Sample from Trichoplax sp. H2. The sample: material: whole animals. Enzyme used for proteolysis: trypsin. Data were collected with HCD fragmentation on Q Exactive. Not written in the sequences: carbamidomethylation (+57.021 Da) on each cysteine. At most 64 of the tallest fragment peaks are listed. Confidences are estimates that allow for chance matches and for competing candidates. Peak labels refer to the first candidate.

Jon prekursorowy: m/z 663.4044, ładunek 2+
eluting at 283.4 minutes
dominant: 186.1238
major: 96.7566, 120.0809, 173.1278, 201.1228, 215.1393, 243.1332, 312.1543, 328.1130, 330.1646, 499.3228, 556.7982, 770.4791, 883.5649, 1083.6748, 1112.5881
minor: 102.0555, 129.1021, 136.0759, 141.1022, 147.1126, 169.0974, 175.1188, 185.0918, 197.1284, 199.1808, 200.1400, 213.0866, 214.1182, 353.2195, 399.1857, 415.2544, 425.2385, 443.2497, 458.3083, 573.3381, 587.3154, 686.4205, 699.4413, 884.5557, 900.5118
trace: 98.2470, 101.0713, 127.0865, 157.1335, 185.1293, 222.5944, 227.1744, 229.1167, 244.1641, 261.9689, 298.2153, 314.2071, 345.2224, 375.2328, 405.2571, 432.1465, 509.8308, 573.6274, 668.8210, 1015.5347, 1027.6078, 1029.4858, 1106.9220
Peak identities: 147.1126: y1 +K; 499.3228: y5; 699.4413: y7 +SL; 770.4791: y8 +A; 883.5649: y9 +L; 1083.6748: y11 +SI; 243.1332: b2 +IE; 330.1646: b3 +S; 443.2497: b4 +I; 129.1021: y1-H2O; 200.1400: y2-H2O; 201.1228: y2-NH3; 312.1543: b3-H2O; 425.2385: b4-H2O; 215.1393: a2; 415.2544: a4; 314.2071: int SIL; 353.2195: int PLAA; 102.0555: immonium E
Best hit: IESILASLPLAAK, probability 99%
Mods: none
Formula: C61H108N14O18
Precursor mass error: -1.8 ppm
Source protein: coproporphyrinogen oxidase (TRIADDRAFT_25736, B3RYM5)
Protein positions: 319-331